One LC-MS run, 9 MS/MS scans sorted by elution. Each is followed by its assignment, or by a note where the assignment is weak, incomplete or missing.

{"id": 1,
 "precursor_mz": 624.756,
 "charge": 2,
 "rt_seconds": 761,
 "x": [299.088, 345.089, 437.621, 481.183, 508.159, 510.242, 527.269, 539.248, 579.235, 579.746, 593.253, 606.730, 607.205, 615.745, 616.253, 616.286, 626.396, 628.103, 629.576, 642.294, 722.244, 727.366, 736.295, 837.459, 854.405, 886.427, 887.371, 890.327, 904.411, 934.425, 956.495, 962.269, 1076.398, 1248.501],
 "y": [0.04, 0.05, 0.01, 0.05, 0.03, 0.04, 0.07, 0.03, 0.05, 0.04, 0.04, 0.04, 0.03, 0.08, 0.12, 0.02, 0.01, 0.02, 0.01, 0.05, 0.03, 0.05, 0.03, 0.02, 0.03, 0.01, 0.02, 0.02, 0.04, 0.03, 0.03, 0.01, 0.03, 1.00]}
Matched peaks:
p: 1248.501
p-NH3(2+): 616.253
p-H2O(2+): 615.745
y4: 527.269
y5: 642.294
b2: 345.089
y7: 904.411
y4-NH3: 510.242
b5: 722.244
b4: 607.205
y7-H2O: 886.427
Putative peptide: TY[+79.9663]YVDHNTR [90%]

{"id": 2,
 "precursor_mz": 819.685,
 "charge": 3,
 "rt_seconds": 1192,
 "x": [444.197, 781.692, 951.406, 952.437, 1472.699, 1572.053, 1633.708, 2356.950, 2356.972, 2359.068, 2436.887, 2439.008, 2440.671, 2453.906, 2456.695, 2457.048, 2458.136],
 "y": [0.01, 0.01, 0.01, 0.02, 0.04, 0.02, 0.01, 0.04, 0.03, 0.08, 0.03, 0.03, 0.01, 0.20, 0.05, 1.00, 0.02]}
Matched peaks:
p: 2457.048
b14-H3PO4: 1472.699
b17(2+): 952.437
y7(2+): 444.197
y16(2+): 951.406
Putative peptide: VPAQC[+57.0215]TVPSHPQST[+79.9663]PVHS[+79.9663]PDR [25%]; VPAQC[+57.0215]TVPS[+79.9663]HPQSTPVHS[+79.9663]PDR [10%]; VPAQC[+57.0215]T[+79.9663]VPSHPQSTPVHS[+79.9663]PDR [10%]; VPAQC[+57.0215]TVPSHPQS[+79.9663]TPVHS[+79.9663]PDR [10%]
The peaks do not settle the modification site.

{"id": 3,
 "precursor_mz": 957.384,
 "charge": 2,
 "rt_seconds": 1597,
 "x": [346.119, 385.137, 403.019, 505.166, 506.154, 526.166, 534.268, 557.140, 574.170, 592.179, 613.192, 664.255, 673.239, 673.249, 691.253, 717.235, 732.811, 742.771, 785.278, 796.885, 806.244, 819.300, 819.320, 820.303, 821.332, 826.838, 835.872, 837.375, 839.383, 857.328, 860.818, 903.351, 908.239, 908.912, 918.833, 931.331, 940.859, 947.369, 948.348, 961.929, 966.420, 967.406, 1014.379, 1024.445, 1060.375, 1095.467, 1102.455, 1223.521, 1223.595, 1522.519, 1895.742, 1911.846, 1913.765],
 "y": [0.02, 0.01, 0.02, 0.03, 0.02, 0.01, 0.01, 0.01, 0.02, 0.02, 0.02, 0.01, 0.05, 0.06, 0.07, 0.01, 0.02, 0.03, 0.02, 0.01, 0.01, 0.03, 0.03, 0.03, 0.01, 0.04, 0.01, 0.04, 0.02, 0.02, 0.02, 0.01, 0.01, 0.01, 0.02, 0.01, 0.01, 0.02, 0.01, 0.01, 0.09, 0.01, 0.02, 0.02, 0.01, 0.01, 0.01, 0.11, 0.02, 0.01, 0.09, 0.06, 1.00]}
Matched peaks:
p: 1913.765
y11: 1223.521
y9: 966.420
b5: 691.253
b5-H2O: 673.239
y8: 837.375
y14(2+): 826.838
b6 iso1: 820.303
b6: 819.300
b4: 592.179
b4-H2O: 574.170
y5: 534.268
b8-NH3: 1060.375
y10: 1095.467
b12-H2O: 1522.519
b7-NH3: 931.331
b7: 948.348
Putative peptide: FNY[+79.9663]SVQEESDTC[+57.0215]LGGK [90%]

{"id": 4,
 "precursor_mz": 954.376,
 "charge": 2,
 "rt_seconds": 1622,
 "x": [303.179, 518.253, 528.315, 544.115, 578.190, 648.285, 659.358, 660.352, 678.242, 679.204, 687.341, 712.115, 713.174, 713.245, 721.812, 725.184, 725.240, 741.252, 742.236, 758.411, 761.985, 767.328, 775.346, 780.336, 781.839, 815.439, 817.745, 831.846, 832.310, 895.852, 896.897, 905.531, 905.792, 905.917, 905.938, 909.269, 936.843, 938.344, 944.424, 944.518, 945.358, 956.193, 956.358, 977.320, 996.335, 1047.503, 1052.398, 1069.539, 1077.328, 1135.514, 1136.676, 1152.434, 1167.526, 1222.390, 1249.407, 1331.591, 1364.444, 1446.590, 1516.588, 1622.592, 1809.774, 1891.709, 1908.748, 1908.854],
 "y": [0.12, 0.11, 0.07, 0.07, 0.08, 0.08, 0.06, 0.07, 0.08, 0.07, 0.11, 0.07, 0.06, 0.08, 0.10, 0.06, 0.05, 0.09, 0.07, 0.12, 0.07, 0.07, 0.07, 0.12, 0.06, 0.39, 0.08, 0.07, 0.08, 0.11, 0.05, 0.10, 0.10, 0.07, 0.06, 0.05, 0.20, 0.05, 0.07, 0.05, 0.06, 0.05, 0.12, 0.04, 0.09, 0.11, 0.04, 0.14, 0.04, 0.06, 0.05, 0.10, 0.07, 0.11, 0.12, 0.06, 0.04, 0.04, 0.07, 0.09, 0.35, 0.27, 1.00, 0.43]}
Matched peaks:
y7: 815.439
y10-H3PO4: 1069.539
b11: 1249.407
y2: 303.179
y6: 758.411
b6: 741.252
b5: 578.190
a6: 713.245
y10: 1167.526
y5: 659.358
p-H2O(2+): 945.358
b12: 1364.444
Putative peptide: DMESDYS[+79.9663]GQGVDQLQR [90%]

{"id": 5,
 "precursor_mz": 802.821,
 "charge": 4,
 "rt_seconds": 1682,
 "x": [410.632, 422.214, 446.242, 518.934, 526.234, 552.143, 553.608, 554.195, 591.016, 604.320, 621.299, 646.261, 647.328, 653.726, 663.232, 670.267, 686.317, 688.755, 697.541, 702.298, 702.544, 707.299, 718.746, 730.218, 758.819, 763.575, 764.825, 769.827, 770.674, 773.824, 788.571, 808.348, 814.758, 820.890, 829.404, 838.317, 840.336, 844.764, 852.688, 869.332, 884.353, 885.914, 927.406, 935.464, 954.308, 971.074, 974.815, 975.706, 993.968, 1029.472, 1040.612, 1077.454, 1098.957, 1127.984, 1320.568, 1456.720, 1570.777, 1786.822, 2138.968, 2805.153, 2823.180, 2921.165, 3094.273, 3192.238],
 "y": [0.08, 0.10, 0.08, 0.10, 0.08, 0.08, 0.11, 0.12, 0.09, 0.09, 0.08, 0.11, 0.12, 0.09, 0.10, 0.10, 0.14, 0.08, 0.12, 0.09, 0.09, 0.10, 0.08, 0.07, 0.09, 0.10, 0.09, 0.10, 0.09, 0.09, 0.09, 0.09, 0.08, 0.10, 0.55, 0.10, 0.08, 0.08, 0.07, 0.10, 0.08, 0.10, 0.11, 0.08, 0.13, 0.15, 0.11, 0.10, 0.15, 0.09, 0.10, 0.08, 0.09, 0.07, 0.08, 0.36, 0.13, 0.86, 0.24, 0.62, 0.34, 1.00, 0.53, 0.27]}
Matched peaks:
y25: 2921.165
y15: 1786.822
y14(2+): 829.404
y12: 1456.720
y25-H3PO4: 2823.180
y17(2+): 993.968
b9: 954.308
y13: 1570.777
y11(2+): 647.328
y14-NH3(2+): 820.890
b7-H3PO4: 670.267
y27(4+): 788.571
y18(2+): 1077.454
y7(2+): 446.242
y22(3+): 852.688
y19(2+): 1127.984
Putative peptide: GTEPS[+79.9663]TDGETS[+79.9663]EAESNYSVSEHHDTILR [45%]; GTEPST[+79.9663]DGETS[+79.9663]EAESNYSVSEHHDTILR [25%]; GT[+79.9663]EPSTDGETS[+79.9663]EAESNYSVSEHHDTILR [10%]
The peaks do not settle the modification site.

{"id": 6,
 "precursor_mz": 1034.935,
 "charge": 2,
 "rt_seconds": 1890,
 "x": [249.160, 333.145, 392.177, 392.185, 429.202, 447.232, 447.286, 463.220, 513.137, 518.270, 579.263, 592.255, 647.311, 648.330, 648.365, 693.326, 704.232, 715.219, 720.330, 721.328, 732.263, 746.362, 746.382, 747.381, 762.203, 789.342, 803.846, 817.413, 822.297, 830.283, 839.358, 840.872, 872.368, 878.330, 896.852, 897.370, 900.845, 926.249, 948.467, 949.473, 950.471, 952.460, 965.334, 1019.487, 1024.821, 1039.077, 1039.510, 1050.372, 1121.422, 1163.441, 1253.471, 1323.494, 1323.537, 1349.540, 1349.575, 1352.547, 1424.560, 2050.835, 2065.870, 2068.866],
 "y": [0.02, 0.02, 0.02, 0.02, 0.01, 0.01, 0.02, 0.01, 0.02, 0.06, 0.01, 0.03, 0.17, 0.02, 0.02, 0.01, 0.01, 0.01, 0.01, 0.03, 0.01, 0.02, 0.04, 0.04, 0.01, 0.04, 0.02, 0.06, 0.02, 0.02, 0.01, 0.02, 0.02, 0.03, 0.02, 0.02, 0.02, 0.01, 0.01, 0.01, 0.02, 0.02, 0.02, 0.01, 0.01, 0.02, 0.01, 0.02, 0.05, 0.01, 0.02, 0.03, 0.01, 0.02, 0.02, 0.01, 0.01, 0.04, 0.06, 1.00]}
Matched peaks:
p: 2068.866
y6: 647.311
y5: 518.270
y8: 817.413
b9: 1121.422
y7: 746.382
b7-H2O: 789.342
b5: 592.255
b11: 1323.494
y14(2+): 803.846
b3: 392.185
y16(2+): 896.852
a2: 249.160
y12: 1349.540
b8: 1050.372
y10: 1019.487
int. LDAE: 429.202
b6: 720.330
b4: 463.220
y15(2+): 839.358
y9: 948.467
y4: 447.232
Putative peptide: YLDAEQSY[+79.9663]AMAVEAGQSR [90%]; YLDAEQS[+79.9663]YAMAVEAGQSR [5%]
The peaks do not settle the modification site.

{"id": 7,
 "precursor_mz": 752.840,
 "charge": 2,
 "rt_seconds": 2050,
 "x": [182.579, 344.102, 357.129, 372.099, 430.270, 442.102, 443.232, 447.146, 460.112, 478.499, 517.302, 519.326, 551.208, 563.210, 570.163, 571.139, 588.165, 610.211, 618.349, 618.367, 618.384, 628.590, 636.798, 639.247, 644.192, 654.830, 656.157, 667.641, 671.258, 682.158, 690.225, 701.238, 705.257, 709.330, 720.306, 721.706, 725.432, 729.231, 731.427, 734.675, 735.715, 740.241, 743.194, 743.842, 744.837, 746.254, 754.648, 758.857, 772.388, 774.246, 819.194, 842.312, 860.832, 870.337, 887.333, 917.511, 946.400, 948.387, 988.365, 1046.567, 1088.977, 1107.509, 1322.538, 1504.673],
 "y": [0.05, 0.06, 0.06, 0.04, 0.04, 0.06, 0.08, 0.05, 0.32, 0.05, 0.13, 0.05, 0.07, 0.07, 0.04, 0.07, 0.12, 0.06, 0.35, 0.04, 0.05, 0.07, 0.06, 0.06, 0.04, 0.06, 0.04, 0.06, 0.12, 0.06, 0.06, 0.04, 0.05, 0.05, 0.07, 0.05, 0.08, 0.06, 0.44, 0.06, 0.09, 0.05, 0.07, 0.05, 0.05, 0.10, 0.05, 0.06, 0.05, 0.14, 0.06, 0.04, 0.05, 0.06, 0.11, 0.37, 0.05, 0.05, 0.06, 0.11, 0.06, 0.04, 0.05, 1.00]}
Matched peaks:
p: 1504.673
y7: 731.427
y8: 917.511
y6: 618.349
b3: 460.112
b5: 774.246
y5: 517.302
int. Y[+79.9663]QWI: 671.258
b4: 588.165
b6: 887.333
a5: 746.254
b4-NH3: 571.139
b7: 988.365
b3-H2O: 442.102
y11(2+): 709.330
p-H2O(2+): 743.842
b4-H2O: 570.163
y4: 430.270
Putative peptide: SEY[+79.9663]QWITSPSVK [99%]

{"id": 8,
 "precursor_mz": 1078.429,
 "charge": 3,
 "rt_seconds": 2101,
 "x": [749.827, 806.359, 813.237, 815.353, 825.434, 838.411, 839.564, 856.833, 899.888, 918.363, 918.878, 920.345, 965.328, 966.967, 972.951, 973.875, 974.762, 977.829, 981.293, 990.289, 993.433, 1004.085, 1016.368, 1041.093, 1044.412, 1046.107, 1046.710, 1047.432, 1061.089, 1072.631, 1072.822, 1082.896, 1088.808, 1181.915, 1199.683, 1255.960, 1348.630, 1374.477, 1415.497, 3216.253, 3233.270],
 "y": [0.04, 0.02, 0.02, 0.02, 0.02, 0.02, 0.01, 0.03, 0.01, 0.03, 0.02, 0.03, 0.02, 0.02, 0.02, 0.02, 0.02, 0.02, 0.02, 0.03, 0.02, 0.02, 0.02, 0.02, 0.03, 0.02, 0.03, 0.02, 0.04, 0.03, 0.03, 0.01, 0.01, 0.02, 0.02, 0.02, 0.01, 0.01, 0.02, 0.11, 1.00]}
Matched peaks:
p: 3233.270
b13(2+): 749.827
y7: 918.363
b16(2+): 899.888
Putative peptide: EGHSLEM[+15.9949]ENENLVENGADSDEDDNS[+79.9663]FLK [50%]; EGHSLEM[+15.9949]ENENLVENGADS[+79.9663]DEDDNSFLK [5%]
The peaks do not settle the modification site.

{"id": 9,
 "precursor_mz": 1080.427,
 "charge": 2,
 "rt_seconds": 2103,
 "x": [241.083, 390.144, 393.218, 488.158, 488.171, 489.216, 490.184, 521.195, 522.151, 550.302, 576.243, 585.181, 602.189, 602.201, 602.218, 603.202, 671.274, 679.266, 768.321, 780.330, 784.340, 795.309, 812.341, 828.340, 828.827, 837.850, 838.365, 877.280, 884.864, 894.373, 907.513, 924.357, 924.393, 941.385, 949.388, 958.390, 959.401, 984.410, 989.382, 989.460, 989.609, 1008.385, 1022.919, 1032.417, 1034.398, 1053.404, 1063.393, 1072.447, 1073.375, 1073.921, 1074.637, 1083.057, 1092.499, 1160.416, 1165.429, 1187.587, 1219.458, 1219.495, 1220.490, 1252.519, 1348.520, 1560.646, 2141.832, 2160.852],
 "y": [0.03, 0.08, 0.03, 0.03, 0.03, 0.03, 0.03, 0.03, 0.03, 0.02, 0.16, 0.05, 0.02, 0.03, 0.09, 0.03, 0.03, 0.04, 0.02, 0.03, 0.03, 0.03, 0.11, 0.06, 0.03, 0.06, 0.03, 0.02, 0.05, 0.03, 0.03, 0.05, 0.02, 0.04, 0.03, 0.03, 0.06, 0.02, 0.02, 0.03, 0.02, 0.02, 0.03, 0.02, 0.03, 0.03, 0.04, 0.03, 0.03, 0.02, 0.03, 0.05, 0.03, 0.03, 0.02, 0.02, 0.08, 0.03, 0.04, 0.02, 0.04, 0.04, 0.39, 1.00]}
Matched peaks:
y4: 576.243
b7: 812.341
y9: 1219.458
y2: 390.144
y13-NH3(2+): 828.340
b8-NH3: 924.357
y14-H2O(2+): 884.864
b5-NH3: 585.181
b8: 941.385
y10: 1348.520
y15(2+): 958.390
y3: 489.216
y16(2+): 1022.919
y15-H2O(2+): 949.388
b4: 488.158
b5: 602.201
b7-NH3: 795.309
y7: 989.382
Putative peptide: DEENNPLETEY[+79.9663]GLSVY[+79.9663]K [98%]

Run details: Sample from Homo sapiens. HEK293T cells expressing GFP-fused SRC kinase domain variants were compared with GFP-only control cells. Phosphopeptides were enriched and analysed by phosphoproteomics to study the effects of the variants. Sample conditions: strain: HEK293T; material: cell lysate; extract: TiO2 phosphopeptide enrichment. The digest was prepared with trypsin.